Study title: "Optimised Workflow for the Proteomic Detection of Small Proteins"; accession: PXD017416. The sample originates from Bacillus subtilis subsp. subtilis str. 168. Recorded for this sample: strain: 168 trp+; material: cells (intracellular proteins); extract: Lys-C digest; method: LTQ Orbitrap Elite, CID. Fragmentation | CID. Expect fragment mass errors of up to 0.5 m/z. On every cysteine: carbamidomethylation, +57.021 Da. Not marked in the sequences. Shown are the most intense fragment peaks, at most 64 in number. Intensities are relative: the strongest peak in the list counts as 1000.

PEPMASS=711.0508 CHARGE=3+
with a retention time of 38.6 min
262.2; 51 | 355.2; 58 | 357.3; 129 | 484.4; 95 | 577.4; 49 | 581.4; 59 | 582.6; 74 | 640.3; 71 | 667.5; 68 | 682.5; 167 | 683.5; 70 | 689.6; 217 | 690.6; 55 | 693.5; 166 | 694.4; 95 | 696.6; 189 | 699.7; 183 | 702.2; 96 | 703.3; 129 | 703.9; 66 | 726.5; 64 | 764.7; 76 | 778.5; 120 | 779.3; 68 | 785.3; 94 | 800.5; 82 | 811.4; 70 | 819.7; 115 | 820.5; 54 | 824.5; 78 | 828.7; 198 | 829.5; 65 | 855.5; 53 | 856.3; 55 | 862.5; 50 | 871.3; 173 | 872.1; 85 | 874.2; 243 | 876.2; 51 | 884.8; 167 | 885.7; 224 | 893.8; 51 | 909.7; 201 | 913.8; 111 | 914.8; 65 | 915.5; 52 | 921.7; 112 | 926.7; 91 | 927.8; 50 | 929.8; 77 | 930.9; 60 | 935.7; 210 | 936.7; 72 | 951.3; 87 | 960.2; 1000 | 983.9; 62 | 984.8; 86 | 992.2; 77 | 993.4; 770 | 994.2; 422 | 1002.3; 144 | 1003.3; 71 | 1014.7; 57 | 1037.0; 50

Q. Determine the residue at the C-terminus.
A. K, that is, lysine.

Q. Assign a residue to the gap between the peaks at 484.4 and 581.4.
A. Gap 97.0: proline (P), residue mass 97.1.

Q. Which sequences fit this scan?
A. RDVIPETPVRIEYSLTDK, probability 0.99

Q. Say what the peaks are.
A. b17++ at 993.4, b16++ at 935.7, b14++ at 828.7, b15++ at 884.8, a6 at 682.5, b14-H2O++ at 819.7, y16-H2O++ at 921.7, b4 at 484.4, b13++ at 785.3, b16-H2O++ at 926.7, y14++ at 824.5, b7 at 811.4, y6 at 726.5, b5 at 581.4, y7 at 855.5, y2 at 262.2

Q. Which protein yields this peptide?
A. Uncharacterized HTH-type transcriptional regulator YvaP (yvaP, O32238), residues 66 to 83.